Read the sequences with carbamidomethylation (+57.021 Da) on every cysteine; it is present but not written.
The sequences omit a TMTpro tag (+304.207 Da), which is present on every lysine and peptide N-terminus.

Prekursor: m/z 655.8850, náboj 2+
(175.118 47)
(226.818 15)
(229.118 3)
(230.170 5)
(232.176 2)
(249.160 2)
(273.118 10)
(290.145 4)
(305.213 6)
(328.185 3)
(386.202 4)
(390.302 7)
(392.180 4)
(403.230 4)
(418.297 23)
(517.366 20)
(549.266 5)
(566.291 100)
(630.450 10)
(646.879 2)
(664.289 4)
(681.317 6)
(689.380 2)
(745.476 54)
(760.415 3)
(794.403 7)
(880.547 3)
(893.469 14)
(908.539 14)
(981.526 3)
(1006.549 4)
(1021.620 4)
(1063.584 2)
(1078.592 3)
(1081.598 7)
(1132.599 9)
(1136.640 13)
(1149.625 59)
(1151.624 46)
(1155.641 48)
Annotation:
- 175.12: y1
- 229.12: LD internal
- 273.12: y2-17
- 290.15: y2
- 305.21: tag ion
- 328.19: VLD internal
- 386.20: y3-17
- 390.30: a1
- 392.18: LDY internal
- 403.23: y3
- 418.30: b1
- 517.37: b2
- 549.27: y4-17
- 566.29: y4
- 630.45: b3
- 646.88: parent-18(2+)
- 664.29: y5-17
- 681.32: y5
- 745.48: b4
- 794.40: y6
- 880.55: a5
- 893.47: y7
- 908.54: b5
- 1021.62: b6
- 1136.64: b7
Assignment: LVLDYLDR
Probability: 99%
Mods: only the fixed ones | Monoisotopic mass: 1309.7566 Da | Matched intensity: 64% | Cleavages seen: 7 of 7 | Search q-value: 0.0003 | From protein: Phosphoenolpyruvate synthase (ppsA, Q6MIK2) | Measured neutral mass: 1309.755 Da | Order not fixed by the main ion series: none

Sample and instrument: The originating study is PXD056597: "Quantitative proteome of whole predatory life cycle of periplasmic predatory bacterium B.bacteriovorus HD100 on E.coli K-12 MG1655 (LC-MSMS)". Derived from Bdellovibrio bacteriovorus HD100. Conditions of this sample: strain: HD100 and K-12 MG1655; material: cell pellet; genotype: wild type; medium: Ca/HEPES buffer. The enzyme used for digestion was trypsin. The instrument in this experiment was Orbitrap Fusion Lumos.